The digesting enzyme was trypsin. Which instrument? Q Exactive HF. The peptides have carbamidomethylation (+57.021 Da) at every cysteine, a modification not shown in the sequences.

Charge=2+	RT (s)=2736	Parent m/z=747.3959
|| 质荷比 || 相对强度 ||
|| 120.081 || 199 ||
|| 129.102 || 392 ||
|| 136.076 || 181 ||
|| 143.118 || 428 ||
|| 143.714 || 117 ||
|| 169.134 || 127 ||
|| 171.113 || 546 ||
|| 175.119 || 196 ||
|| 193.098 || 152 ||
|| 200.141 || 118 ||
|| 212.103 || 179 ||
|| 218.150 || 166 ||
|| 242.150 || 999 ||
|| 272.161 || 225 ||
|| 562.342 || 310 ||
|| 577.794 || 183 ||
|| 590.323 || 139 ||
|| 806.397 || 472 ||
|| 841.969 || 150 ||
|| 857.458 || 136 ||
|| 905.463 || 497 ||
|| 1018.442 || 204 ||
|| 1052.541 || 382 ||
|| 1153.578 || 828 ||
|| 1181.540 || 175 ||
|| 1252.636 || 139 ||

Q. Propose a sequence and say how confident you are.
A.
- GLAVTFVSEEKDAK (99%)

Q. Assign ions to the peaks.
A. 120.08 = imm. F | 129.10 = y1-H2O+ | 143.12 = a2+ | 171.11 = b2+ | 200.14 = y2-H2O+ | 218.15 = y2+ | 242.15 = b3+ | 272.16 = internal-AVT | 590.32 = y5+ | 806.40 = y7+ | 905.46 = y8+ | 1052.54 = y9+ | 1153.58 = y10+ | 1252.64 = y11+

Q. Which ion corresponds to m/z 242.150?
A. The ion b3+ accounts for m/z 242.150: the first 3 residues (GLA), charge 1+.

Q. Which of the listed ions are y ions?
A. y2, y5, y7, y8, y9, y10 and y11.